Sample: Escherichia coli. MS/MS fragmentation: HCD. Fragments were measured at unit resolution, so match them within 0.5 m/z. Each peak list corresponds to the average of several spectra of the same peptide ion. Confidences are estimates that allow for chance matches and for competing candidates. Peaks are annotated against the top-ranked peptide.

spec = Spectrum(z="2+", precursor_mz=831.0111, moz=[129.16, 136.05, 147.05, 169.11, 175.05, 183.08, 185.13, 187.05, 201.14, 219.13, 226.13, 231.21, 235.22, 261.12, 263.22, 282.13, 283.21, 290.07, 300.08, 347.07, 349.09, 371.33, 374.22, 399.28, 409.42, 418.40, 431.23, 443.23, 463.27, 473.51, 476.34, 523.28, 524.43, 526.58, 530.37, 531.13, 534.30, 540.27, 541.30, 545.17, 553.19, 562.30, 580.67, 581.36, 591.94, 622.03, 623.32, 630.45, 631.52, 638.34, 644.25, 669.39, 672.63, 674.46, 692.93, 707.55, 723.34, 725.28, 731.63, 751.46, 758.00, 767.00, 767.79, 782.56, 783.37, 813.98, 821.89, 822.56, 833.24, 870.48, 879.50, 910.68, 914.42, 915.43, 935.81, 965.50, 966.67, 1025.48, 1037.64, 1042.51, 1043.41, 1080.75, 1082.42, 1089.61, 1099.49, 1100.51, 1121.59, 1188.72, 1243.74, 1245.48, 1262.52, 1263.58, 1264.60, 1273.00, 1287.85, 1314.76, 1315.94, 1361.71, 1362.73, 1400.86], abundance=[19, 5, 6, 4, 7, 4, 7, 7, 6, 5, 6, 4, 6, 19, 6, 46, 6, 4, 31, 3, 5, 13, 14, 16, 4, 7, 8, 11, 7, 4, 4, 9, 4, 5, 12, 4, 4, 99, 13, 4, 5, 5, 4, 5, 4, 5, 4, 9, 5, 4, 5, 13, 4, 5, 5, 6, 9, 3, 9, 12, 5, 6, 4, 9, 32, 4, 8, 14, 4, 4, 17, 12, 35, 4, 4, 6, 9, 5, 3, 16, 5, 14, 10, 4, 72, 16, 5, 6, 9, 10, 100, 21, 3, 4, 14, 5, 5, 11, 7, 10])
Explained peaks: y1 (147.05) | y2 (261.12) | y3 (374.22) | y7 (782.56) | y8 (910.68) | y10 (1080.75) | y11 (1243.74) | y12 (1314.76) | y13(2+) (731.63) | y14(2+) (767.00) | b4 (418.40) | b5 (581.36) | b6 (638.34) | b7 (751.46) | b8 (879.50) | b10 (1089.61) | b11 (1188.72) | b12 (1287.85) | b13 (1400.86) | y1-H2O (129.16) | b2-NH3 (183.08) | imm. Y (136.05) | y12 13C (1315.94)
Possible sequences:
- KAFAYGLKPIVVINK (99%)
Modifications: none
Molecular formula: C81H133N19O18
Calculated mass: 1660.0076 Da
Protein match: Large ribosomal subunit assembly factor BipA (bipA, P0DTT0)
Position in protein: 115-129
Order not fixed by the main ion series: P9-I10